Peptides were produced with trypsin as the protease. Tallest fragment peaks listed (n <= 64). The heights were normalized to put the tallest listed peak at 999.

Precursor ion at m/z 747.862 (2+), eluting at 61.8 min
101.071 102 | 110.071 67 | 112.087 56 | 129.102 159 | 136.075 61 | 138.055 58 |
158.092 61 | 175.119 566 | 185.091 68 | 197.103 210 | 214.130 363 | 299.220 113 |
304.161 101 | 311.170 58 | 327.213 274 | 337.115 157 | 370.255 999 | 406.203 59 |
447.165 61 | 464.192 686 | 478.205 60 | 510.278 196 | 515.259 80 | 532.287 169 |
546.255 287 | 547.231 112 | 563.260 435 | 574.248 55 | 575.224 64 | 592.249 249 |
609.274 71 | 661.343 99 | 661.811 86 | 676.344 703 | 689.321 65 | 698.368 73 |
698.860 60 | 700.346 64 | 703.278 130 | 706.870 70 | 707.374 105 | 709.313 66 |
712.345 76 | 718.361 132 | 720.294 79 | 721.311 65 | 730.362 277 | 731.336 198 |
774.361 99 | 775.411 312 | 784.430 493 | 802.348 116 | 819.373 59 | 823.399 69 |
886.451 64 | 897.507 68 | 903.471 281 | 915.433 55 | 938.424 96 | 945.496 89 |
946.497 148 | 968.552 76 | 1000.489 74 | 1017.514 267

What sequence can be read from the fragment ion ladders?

From precursor m/z 747.862 and charge 2+, the neutral mass comes to 1493.709 Da.

y ladder, read from the C-terminal end, beginning with water plus a proton (19.018):
y1 175.119: +156.101 = R
y2 304.161: +129.042 = E
y3 464.192: +160.031 = C(+57.02)
y4 563.260: +99.068 = V
y5 676.344: +113.084 = L/I
y6 775.411: +99.067 = V
y7 903.471: +128.060 = Q
y8 1017.514: +114.043 = N
From the final y ion to the full peptide (MH+): 477.20 = an open gap

Take a proton (1.007) as the start and read the b series from the N-terminus:
b2 214.130: +213.123 = possibly G + R, or N + V (order not shown)
b3 327.213: +113.083 = L/I
b4 478.205: +150.992 = C(+47.98)
b5 592.249: +114.044 = N
b7 819.373: +227.124 = possibly A + R, or L/I + N, or Q + V (order not shown)

Together the steps give {213.123}LC(triox)NQVLVC(cam)ER, with each open stretch written as its mass. Mass does not tell L from I, so L stands for either.

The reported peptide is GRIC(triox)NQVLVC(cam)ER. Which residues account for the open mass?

GR weighs 213.123, for the gap of 213.123.
Total: 1493.708 Da calculated, 1493.709 Da from the precursor.

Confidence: probable
Peaks accounted for: immonium Q at 101.071; immonium R-NH3 at 112.087; y1-NH3 at 158.092; y1 at 175.119; b2-NH3 at 197.103; b2 at 214.130; a3 at 299.220; y2 at 304.161; b3 at 327.213; y3-NH3 at 447.165; y3 at 464.192; b4 at 478.205; y4 at 563.260; b5-NH3 at 575.224; b5 at 592.249; y5 at 676.344; b6-NH3 at 703.278; y6 at 775.411; b7-NH3 at 802.348; b7 at 819.373; y7-NH3 at 886.451; y7 at 903.471; b8-NH3 at 915.433; y8-NH3 at 1000.489; y8 at 1017.514